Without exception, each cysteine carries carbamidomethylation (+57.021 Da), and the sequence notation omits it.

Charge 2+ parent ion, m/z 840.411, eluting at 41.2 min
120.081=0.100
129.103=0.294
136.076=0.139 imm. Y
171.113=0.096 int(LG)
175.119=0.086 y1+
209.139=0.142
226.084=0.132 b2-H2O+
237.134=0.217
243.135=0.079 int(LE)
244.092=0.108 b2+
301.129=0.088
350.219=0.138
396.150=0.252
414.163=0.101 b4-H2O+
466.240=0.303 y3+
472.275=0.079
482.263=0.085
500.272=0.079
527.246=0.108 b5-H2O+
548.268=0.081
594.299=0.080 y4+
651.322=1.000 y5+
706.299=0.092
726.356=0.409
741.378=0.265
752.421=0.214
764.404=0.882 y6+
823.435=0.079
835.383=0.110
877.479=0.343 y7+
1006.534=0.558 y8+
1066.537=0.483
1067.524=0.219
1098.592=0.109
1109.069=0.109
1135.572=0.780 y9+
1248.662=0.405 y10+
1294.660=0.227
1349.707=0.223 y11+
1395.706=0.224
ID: ENSTLEEILGQYQR (confidence 0.90)
PTMs: none | Calculated monoisotopic mass: 1678.8162 Da | Cleavages seen: 11 of 13 | From protein: Serologically defined colon cancer antigen 8 (SDCCAG8, Q86SQ7) | Residues: 6-19 | Precursor neutral mass: 1678.807 Da

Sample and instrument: The analysed material came from Homo sapiens. Conditions of this sample: run type: fraction series; strain: Hep3B; material: cells; health: hepatocellular carcinoma; method: Q Exactive, data-dependent LC-MS/MS; fraction: fraction 7. Precursors were fragmented using HCD.